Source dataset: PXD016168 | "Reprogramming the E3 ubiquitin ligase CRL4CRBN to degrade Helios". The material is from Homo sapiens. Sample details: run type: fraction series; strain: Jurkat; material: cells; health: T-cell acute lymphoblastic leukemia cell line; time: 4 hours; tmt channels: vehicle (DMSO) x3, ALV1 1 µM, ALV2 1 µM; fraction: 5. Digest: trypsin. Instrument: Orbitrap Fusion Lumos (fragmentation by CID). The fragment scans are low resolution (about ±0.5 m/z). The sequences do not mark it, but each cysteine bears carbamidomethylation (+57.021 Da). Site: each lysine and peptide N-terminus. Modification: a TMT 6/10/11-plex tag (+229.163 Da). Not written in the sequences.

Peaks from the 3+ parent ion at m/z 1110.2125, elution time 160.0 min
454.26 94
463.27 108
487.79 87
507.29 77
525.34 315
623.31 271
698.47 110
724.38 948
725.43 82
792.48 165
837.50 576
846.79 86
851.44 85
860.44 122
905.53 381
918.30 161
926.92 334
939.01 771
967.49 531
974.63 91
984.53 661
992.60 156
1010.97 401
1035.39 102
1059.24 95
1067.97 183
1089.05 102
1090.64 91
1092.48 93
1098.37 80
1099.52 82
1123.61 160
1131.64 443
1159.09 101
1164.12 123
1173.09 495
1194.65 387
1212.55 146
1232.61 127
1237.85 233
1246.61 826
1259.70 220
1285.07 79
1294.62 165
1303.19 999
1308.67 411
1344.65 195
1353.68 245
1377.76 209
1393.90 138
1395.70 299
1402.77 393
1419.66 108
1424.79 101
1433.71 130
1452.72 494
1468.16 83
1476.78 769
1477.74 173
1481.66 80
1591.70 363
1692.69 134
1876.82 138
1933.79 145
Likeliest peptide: HSAPGLLSMANSGPSTN[Deamidated]GCQFFITCSK (0.98)
Modified residues: deamidation on N17 | Monoisotopic mass: 3327.6092 Da | Bonds covered: 22 of 26 | Species: Homo sapiens | Observed mass: 3327.616 Da | Residues whose order the peaks leave open: P4-L6, P14-S15, S26-K27
Assignments:
463.27	y2
623.31	y3
724.38	y4
837.50	y5
984.53	y6
1131.64	y7
1259.70	y8
1419.66	y9
1476.78	y10
1591.70	y11
1692.69	y12
1876.82	y14
939.01	y14(2+)
1933.79	y15
967.49	y15(2+)
1010.97	y16(2+)
1067.97	y17(2+)
1212.55	y20(2+)
1402.77	y24(2+)
1481.66	y26(2+)
454.26	b2
525.34	b3
792.48	b6
905.53	b7
992.60	b8
1123.61	b9
1194.65	b10
1308.67	b11
1395.70	b12
698.47	b12(2+)
1452.72	b13
926.92	b17(2+)
1035.39	b19(2+)
1099.52	b20(2+)
1173.09	b21(2+)
1246.61	b22(2+)
1303.19	b23(2+)
1353.68	b24(2+)
1433.71	b25(2+)
1393.90	y24-H2O(2+)
507.29	b3-H2O
974.63	b8-H2O
1377.76	b12-H2O
860.44	b16-H2O(2+)
1090.64	b20-H2O(2+)
1164.12	b21-H2O(2+)
1344.65	b24-H2O(2+)
1468.16	b26-H2O(2+)
1424.79	b25-H2O(2+) or a13
725.43	y4 13C
1477.74	y10 13C